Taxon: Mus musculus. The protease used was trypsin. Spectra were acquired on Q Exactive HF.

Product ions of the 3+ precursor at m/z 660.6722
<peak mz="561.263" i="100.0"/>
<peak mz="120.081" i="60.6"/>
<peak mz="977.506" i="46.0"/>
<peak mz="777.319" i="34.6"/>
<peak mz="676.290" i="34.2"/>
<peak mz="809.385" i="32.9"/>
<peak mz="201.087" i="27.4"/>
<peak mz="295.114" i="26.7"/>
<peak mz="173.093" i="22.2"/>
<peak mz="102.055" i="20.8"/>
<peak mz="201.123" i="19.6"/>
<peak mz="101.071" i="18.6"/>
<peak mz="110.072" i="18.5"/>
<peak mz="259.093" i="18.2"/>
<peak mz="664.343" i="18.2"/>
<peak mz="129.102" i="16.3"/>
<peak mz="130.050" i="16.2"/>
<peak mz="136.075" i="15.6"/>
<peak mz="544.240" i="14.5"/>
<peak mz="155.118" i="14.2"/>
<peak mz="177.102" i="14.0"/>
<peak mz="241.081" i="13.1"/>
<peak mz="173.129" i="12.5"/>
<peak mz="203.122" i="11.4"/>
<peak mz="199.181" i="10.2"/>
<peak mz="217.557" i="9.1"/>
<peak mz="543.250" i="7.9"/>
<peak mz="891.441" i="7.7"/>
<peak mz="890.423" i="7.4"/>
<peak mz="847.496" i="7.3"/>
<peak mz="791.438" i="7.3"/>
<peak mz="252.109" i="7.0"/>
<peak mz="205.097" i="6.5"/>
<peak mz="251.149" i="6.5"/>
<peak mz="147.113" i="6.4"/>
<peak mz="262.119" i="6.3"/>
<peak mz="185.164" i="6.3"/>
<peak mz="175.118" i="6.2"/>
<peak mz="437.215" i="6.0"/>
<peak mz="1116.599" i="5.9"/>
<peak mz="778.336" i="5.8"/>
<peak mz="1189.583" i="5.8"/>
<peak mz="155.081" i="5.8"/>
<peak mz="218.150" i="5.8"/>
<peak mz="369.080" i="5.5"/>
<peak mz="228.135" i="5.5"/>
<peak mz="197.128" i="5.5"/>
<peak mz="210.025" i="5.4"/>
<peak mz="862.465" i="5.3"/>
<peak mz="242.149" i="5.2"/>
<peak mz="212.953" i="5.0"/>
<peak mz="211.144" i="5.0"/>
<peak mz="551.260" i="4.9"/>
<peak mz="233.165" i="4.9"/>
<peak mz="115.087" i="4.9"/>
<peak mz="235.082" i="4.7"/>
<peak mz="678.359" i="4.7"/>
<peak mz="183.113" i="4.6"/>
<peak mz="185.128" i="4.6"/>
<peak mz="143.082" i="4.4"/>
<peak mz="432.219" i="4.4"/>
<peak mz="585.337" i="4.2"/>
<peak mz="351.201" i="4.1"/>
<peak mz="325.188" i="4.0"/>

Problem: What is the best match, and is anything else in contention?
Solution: AEIINHLADLLTDQREE
Est. probability: 0.99
Runners-up: nothing close

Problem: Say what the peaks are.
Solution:
101.071 imm Q
102.055 imm E
110.072 imm H
130.050 y1-18
173.093 a2
201.087 b2
259.093 y2-18
437.215 internal-HLAD
543.250 y4-18
544.240 y4-17
551.260 y9-17(2+)
561.263 y4
676.290 y5
678.359 b6
791.438 b7
890.423 y7
977.506 b9

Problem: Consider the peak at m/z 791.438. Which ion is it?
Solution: m/z 791.438 is identified as b7, representing the first 7 residues (AEIINHL), charge 1+.

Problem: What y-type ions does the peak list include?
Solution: y4, y5 and y7.

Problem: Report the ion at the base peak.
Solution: The ion y4 gives the peak at m/z 561.263; it corresponds to the last 4 residues (QREE), charge 1+.